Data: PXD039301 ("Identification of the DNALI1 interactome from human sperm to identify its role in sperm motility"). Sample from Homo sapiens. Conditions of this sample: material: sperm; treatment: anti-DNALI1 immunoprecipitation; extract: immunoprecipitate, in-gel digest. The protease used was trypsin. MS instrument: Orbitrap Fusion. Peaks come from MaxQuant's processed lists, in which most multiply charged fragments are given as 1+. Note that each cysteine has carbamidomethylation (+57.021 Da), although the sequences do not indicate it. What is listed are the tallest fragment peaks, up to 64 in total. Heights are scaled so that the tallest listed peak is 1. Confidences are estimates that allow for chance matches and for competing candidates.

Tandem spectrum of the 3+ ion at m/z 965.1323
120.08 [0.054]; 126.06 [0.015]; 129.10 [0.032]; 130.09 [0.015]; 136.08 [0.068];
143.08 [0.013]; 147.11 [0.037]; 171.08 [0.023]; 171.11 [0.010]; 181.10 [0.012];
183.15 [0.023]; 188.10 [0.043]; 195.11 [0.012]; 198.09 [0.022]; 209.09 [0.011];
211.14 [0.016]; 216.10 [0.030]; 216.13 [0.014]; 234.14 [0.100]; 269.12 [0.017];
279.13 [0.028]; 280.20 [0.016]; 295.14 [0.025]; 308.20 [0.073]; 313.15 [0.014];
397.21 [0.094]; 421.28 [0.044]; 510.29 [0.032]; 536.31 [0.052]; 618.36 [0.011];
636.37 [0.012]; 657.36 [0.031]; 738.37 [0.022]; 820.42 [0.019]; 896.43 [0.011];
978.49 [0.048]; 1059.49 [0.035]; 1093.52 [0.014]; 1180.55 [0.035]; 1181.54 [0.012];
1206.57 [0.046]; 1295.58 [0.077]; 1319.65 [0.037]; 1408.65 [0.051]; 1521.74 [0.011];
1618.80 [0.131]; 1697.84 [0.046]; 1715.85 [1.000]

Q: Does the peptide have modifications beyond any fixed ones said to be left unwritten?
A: No modifications to list.

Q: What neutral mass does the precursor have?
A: Subtract 1.00728 from the m/z and multiply the result by 3: 2892.375 Da.

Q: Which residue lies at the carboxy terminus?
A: Residue: lysine (K).

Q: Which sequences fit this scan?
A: GELEQDYKNTPPILDSDGTYFLYSK (near certain, 99%)

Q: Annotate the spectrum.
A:
- 120.08: F immonium
- 129.10: y1-18
- 130.09: y1-17
- 136.08: Y immonium
- 147.11: y1
- 183.15: PI-28 internal
- 188.10: NT-28 internal
- 195.11: PP internal
- 198.09: NT-18 internal
- 211.14: PI internal
- 216.10: NT internal
- 216.13: y2-18
- 234.14: y2
- 295.14: NTP-18 internal
- 308.20: PPI internal
- 313.15: NTP internal
- 397.21: y3
- 421.28: PPIL internal
- 510.29: y4
- 536.31: PPILD internal
- 657.36: y5
- 820.42: y6
- 978.49: y8
- 1093.52: y9
- 1180.55: y10
- 1295.58: y11
- 1408.65: y12
- 1521.74: y13
- 1618.80: y14
- 1697.84: y15-18
- 1715.85: y15

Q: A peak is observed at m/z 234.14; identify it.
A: The peak at m/z 234.14 belongs to y2, i.e. the last 2 residues (SK), charge 1+.

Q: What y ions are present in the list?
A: y1, y2, y3, y4, y5, y6, y8, y9, y10, y11, y12, y13, y14 and y15.

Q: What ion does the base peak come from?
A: m/z 1715.85 is identified as y15, representing the last 15 residues (PPILDSDGTYFLYSK), charge 1+.

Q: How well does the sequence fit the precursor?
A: Calculation gives m/z 965.1308, hence an error of +1.6 ppm.